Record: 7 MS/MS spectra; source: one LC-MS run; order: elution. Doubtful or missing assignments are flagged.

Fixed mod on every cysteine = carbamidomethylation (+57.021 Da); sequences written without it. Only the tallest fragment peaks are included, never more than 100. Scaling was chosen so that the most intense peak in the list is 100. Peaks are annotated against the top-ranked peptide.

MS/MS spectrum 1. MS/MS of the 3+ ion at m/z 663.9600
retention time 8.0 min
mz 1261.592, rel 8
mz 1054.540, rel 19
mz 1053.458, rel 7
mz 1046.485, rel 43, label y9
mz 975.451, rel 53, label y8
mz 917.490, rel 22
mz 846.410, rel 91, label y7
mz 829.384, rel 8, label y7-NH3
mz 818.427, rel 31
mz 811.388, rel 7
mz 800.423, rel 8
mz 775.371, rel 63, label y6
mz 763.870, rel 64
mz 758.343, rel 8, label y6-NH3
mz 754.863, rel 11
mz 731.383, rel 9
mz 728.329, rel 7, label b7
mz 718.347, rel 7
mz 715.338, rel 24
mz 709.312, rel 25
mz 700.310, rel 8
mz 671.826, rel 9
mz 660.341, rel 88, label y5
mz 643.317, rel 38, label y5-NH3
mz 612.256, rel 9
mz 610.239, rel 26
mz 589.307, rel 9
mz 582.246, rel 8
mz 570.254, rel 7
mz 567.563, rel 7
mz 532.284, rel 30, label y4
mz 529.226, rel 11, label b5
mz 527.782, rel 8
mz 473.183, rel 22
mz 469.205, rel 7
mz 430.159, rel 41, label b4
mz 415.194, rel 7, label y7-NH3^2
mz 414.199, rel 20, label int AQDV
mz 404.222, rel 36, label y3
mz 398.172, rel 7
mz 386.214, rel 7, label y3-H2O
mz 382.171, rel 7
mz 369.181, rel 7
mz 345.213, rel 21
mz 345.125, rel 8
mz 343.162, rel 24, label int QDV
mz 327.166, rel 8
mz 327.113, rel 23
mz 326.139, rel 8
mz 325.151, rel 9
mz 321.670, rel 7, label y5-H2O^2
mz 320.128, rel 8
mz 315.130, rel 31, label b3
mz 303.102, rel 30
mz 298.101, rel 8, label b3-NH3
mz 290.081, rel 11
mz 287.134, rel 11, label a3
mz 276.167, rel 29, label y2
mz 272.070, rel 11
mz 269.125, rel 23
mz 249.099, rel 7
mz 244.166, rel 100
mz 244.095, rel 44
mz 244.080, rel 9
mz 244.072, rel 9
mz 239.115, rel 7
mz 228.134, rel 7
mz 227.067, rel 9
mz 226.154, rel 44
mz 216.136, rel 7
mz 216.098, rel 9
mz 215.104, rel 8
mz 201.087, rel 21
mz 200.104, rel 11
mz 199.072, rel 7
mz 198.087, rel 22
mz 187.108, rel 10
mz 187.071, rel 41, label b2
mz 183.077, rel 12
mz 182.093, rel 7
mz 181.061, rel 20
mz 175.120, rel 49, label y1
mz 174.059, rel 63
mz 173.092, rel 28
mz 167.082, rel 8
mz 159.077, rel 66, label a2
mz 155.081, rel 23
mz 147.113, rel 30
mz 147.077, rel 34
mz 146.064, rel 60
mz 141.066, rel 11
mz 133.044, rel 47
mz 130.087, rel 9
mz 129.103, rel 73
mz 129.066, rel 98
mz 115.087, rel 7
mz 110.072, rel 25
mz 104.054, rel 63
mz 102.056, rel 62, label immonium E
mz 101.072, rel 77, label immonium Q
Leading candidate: DAQDVQASQ(deam)AEADQQQTR, 50%; DAQDVQ(deam)ASQAEADQQQTR, 20%; DAQDVQASQAEADQQQTR as its M+1 isotope, 15%
Protein: Ribosome-binding protein 1 (RRBP1, Q9P2E9)

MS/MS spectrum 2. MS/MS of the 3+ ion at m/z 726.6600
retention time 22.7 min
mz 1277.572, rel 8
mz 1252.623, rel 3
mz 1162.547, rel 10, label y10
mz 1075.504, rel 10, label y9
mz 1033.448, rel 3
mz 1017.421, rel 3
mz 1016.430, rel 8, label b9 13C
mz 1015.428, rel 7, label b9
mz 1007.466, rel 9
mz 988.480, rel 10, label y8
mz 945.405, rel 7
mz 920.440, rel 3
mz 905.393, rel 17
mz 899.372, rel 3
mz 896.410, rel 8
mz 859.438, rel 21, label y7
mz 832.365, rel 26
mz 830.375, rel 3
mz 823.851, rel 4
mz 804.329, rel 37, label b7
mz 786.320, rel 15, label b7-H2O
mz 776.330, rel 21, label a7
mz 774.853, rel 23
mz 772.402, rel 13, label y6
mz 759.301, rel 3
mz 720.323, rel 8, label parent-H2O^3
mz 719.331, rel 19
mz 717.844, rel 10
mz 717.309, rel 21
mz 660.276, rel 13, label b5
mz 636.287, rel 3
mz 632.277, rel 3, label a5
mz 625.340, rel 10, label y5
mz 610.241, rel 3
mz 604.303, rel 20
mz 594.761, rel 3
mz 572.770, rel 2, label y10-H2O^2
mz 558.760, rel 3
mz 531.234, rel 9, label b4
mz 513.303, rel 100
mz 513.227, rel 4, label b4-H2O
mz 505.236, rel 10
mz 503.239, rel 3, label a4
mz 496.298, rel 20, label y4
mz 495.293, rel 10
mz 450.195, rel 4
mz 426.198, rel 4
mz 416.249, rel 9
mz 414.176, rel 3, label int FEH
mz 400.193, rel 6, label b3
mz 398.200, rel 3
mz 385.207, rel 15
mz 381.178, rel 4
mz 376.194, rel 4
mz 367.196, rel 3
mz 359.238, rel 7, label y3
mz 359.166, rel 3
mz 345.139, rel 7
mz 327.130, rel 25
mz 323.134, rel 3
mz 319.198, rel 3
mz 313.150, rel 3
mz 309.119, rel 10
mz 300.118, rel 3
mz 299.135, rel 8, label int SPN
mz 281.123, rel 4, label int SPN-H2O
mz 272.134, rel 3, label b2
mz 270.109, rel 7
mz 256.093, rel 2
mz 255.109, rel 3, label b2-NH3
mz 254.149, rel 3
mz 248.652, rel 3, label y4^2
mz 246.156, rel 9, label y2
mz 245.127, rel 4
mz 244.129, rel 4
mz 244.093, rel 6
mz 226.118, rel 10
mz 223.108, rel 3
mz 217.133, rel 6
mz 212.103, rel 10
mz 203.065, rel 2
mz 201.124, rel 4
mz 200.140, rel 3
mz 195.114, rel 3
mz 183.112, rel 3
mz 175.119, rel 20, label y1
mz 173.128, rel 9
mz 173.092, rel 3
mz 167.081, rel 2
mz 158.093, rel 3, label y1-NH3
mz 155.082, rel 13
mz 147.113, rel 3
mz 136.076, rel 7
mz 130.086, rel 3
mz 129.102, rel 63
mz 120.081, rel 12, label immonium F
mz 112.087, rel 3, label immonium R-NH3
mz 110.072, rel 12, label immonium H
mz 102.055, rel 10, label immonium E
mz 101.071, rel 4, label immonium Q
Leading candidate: RDQMEGSPNSSESFEHIAR as its M+1 isotope, 90%
Protein: Protein PRRC2C (PRRC2C, Q9Y520)

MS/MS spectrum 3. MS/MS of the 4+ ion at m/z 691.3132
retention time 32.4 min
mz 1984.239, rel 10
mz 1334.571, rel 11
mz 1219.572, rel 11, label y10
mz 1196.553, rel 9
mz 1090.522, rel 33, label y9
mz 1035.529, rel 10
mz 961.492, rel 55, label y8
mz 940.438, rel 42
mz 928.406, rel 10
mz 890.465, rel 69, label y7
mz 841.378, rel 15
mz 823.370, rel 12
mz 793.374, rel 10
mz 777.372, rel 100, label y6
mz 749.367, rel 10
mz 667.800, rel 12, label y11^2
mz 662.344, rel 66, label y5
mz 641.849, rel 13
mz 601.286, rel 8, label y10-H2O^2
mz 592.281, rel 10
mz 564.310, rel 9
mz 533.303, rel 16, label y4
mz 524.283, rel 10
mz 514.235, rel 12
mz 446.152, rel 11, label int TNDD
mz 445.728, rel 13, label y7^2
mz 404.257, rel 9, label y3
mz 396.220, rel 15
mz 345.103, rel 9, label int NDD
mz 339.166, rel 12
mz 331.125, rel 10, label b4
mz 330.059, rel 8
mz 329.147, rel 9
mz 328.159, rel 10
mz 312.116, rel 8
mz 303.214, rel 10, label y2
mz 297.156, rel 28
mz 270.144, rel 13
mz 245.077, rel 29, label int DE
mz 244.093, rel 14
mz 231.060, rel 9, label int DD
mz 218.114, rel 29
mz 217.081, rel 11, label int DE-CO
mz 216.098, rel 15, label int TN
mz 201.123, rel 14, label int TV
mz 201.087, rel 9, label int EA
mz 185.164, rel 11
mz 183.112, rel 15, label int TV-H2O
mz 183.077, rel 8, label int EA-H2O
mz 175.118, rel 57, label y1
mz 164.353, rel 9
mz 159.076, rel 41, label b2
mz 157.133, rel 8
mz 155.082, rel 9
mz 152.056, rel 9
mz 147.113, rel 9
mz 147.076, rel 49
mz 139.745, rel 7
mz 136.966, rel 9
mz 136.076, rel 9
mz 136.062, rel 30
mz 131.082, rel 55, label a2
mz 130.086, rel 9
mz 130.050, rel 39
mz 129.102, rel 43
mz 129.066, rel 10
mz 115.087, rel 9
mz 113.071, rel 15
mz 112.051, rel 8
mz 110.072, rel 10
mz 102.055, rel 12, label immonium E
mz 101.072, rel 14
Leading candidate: ASN(deam)GNARPETVTNDDEEALDEETKR, 90%; ASNGN(deam)ARPETVTNDDEEALDEETKR, 5%
The doubt is over which residue is modified.
Protein: RNA-binding protein 25 (RBM25, P49756)

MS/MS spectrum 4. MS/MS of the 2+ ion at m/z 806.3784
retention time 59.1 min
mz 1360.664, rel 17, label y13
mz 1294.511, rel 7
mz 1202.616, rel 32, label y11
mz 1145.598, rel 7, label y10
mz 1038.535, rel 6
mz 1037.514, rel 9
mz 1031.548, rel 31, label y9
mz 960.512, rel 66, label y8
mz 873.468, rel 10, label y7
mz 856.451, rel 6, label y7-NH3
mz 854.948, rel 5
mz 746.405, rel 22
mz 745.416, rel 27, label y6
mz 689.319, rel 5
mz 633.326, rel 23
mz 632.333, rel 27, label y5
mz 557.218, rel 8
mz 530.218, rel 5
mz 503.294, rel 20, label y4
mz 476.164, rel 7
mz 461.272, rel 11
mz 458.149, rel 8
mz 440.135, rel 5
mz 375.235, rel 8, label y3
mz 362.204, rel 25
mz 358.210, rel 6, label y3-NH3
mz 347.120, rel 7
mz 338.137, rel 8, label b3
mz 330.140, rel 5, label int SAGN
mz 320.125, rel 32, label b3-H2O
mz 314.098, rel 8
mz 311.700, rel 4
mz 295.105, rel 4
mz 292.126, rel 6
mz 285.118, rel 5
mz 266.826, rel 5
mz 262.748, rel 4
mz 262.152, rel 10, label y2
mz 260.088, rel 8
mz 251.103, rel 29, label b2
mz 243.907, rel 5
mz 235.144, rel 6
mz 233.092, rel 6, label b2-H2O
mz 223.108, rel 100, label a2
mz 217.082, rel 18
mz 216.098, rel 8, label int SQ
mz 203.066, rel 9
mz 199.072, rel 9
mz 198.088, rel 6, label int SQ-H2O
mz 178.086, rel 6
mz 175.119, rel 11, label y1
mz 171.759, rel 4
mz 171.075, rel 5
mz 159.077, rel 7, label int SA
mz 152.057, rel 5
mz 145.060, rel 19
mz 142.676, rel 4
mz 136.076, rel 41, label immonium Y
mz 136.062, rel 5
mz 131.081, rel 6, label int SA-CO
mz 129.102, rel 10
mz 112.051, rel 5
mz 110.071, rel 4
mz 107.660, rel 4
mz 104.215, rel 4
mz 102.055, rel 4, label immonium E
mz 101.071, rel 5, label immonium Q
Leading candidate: SYSAGNASQLEQLSR as its M+1 isotope, 90%
Protein: KN motif and ankyrin repeat domain-containing protein 1 (KANK1, Q14678)

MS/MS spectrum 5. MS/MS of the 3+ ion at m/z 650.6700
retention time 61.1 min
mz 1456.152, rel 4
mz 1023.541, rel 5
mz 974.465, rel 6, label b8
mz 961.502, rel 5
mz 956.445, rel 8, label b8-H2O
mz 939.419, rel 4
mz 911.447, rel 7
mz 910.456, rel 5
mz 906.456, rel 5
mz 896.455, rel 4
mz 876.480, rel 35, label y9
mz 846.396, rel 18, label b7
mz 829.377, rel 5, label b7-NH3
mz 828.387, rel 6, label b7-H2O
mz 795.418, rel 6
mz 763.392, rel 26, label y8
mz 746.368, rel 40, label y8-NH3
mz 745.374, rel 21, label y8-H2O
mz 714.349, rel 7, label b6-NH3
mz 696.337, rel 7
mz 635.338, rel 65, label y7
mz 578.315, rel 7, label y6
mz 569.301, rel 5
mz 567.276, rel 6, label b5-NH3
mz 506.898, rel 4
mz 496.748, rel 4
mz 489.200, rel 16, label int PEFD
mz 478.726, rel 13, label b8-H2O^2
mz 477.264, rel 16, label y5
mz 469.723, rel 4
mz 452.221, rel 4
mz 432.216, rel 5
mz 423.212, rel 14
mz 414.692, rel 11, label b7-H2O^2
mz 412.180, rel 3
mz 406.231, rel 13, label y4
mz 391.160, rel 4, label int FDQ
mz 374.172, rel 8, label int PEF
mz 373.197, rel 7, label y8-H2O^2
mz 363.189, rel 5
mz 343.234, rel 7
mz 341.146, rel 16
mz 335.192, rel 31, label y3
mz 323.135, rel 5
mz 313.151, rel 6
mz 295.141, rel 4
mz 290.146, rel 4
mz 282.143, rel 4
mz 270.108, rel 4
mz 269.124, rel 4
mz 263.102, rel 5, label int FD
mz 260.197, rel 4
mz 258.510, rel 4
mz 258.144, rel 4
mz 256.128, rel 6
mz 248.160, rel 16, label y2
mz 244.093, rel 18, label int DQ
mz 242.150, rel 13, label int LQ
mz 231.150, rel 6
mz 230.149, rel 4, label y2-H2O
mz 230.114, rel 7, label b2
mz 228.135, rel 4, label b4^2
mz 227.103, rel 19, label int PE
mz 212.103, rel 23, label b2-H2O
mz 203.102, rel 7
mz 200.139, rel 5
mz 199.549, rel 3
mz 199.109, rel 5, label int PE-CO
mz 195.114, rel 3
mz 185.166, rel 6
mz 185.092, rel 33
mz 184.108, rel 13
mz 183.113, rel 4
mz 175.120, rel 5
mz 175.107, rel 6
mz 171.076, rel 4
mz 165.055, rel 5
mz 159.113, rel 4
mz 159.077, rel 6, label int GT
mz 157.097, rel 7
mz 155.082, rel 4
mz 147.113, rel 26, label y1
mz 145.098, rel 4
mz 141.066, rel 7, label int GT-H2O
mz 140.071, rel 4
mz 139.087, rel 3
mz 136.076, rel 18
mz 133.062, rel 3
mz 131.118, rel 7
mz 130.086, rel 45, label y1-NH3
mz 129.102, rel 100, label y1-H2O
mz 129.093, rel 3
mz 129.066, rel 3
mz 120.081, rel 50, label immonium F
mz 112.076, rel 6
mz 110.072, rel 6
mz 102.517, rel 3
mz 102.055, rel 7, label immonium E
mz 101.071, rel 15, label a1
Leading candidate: QTKPEFDQVLQGTAASTK as its M+1 isotope, 90%
Protein: Exocyst complex component 7 (EXOC7, Q9UPT5)

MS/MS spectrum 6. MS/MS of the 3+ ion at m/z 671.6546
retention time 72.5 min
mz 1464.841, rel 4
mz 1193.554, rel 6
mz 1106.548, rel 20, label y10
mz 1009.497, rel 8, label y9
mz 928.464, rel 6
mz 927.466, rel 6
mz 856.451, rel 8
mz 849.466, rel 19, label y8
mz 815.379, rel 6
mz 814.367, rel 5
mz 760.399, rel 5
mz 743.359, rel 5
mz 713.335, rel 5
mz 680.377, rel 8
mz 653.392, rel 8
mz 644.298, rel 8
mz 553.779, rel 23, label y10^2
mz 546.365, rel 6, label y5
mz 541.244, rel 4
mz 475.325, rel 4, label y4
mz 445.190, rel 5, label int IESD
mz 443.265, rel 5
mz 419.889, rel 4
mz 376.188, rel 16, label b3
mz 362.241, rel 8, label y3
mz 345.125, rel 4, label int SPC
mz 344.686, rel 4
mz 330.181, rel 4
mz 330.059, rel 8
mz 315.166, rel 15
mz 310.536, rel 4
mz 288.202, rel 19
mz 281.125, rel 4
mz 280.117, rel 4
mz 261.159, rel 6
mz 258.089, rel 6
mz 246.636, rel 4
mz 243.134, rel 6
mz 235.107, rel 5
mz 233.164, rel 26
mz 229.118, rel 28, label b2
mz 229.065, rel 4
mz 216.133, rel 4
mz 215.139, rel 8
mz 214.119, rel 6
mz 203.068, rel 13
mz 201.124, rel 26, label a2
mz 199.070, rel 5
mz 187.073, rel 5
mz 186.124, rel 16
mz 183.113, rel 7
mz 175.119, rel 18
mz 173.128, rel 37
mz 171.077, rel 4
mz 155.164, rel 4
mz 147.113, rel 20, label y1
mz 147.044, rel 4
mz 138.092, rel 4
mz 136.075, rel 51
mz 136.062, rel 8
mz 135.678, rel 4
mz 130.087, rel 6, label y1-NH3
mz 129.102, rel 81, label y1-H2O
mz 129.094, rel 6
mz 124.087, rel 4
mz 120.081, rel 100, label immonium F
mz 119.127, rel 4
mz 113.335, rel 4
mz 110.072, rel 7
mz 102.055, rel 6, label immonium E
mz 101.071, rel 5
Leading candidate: LDFIESDSPCSSEALSKK, 99%
Protein: Eukaryotic translation initiation factor 4 gamma 3 (EIF4G3, O43432)

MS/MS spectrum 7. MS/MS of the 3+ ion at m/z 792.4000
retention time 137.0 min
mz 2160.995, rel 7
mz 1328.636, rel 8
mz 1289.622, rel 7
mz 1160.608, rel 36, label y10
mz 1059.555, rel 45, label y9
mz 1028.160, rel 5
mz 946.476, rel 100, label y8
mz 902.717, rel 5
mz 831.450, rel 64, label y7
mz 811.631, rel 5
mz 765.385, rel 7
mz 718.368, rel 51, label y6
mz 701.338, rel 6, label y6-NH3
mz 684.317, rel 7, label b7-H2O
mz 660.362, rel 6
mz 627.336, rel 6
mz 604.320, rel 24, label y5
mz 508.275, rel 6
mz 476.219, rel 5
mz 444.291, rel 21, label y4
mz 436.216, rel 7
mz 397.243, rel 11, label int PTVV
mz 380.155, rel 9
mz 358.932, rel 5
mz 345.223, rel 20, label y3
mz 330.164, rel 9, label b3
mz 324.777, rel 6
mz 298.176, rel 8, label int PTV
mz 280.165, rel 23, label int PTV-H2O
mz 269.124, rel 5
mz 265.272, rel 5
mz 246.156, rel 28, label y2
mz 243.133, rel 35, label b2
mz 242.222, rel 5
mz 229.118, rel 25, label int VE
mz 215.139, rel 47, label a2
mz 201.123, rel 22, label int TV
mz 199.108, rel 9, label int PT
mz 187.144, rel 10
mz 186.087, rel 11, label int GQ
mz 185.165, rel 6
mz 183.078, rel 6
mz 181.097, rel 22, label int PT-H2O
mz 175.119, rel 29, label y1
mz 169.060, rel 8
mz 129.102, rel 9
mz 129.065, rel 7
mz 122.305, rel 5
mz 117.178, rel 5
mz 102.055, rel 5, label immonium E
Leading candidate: IESSSPTVVEGQTLDLNCVVAR as its M+1 isotope, 80%; IESSSPTVVEGQ(deam)TLDLNCVVAR, 10%
A deamidated peptide is hard to tell from a heavier isotope of the unmodified one.
Protein: Basement membrane-specific heparan sulfate proteoglycan core protein (HSPG2, P98160)

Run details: The specimen is from Homo sapiens. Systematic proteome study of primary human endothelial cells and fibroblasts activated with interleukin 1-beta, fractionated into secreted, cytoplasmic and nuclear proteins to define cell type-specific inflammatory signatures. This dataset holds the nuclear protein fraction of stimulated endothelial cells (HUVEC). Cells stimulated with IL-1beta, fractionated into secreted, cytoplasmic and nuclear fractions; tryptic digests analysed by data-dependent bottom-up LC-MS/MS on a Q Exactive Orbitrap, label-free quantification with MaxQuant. enzyme=trypsin. Ion dissociation was performed by HCD.